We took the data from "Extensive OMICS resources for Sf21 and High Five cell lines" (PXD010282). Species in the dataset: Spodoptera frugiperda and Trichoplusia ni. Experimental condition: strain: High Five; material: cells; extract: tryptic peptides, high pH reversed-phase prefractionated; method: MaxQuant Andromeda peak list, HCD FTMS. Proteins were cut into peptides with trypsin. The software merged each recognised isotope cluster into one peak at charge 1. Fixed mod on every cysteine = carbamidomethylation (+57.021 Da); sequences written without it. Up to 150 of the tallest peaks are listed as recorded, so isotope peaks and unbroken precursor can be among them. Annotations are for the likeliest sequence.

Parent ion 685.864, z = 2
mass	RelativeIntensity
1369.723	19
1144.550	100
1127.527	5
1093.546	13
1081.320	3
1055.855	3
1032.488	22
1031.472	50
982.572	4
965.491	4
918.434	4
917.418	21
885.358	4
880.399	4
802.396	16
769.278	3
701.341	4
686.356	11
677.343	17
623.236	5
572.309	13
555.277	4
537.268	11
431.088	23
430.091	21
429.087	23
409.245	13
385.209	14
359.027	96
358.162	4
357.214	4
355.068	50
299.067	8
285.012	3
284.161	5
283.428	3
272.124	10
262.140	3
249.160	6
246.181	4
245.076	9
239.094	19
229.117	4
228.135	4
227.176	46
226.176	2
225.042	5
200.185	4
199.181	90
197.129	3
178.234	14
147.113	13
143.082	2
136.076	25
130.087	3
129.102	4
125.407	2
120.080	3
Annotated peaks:
  147.113 y1 +K
  246.181 y2 +V
  409.245 y3 +Y
  572.309 y4 +Y
  701.341 y5 +E
  802.396 y6 +T
  917.418 y7 +D
  1031.472 y8 +N
  1144.550 y9 +I
  227.176 b2 +LI
  129.102 y1-H2O
  130.087 y1-NH3
  555.277 y4-NH3
  1127.527 y9-NH3
  199.181 a2
  677.343 parent-NH3²⁺
  228.135 int IN
  136.076 Imm-Y
  200.185 a2 13C
Ranked matches:
1) LIINDTEYYVK [0.99]
Modified residues: none | Formula: C64H99N13O20 | Neutral mass: 1369.713 Da | Residues whose order the peaks leave open: none